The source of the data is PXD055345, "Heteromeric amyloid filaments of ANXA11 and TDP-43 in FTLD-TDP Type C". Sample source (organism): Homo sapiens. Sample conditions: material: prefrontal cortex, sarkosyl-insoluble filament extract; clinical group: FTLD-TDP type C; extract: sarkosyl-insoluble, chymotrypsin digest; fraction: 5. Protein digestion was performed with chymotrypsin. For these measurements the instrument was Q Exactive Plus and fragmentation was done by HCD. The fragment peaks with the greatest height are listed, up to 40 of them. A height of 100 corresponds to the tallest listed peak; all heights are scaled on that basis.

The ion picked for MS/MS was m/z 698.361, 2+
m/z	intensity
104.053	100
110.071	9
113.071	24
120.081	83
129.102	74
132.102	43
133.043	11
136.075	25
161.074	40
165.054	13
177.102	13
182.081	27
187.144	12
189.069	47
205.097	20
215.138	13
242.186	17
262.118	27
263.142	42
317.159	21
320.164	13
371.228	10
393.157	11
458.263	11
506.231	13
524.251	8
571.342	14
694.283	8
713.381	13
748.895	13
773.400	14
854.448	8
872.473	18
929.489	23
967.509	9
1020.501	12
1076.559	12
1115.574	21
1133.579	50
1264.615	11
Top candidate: LKESISDVGFGML
How sure: 0.99
Mods: none; Formula: C62H102N14O20S; Matched intensity: 68%; Protein: Alkyldihydroxyacetonephosphate synthase, peroxisomal (AGPS, O00116); Location: 627-639; Precursor neutral mass: 1394.707 Da
Annotated peaks: 104.053 immonium M; 120.081 immonium F; 132.102 y(1); 161.074 int(GM-CO); 177.102 int(GF-CO); 189.069 int(GM); 205.097 int(GF); 242.186 b(2); 262.118 int(GFG); 263.142 y(2); 320.164 y(3); 371.228 b(3); 393.157 int(GFGM); 458.263 b(4); 524.251 y(5); 571.342 b(5); 773.400 b(7); 872.473 b(8); 929.489 b(9); 1076.559 b(10); 1115.574 b(11)-H2O; 1133.579 b(11); 1264.615 b(12)